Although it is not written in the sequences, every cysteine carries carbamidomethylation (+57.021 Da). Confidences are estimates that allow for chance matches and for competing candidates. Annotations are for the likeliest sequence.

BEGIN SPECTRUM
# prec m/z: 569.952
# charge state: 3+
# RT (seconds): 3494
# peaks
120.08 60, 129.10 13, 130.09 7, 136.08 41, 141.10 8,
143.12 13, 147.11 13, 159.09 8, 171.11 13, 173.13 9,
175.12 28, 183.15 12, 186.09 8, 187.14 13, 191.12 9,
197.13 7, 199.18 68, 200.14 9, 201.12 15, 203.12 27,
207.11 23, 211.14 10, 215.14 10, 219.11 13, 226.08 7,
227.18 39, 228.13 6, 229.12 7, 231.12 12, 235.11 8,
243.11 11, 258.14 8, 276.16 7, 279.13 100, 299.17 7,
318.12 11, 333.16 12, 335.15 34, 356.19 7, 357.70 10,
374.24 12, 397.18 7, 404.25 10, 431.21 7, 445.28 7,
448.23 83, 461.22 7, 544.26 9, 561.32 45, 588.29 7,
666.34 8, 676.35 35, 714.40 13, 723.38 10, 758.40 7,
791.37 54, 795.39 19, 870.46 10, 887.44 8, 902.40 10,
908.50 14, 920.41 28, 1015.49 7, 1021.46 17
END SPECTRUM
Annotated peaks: y3+ at 448.23, a2+ at 199.18, immonium F at 120.08, y6+ at 791.37, y4+ at 561.32, b2+ at 227.18, y5+ at 676.35, y2+ at 335.15, y7+ at 920.41, y1+ at 175.12, y8+ at 1021.46, internal-DI-CO at 201.12, internal-FA at 219.11, internal-FAN at 333.16, b3+ at 374.24, y2-NH3+ at 318.12, internal-NQ at 243.11, y7-H2O+ at 902.40, internal-FA-CO at 191.12, internal-AN at 186.09, internal-DI at 229.12, b4+ at 445.28, internal-FANQ at 461.22, y3-NH3+ at 431.21
Proposed peptide: LLFANQTEDDILCR - very high
Modifications: only the fixed ones | Calculated monoisotopic mass: 1706.8298 Da | Explained intensity: 54% | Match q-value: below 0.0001

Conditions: The enzyme used for digestion was trypsin. Fragmentation was done with HCD.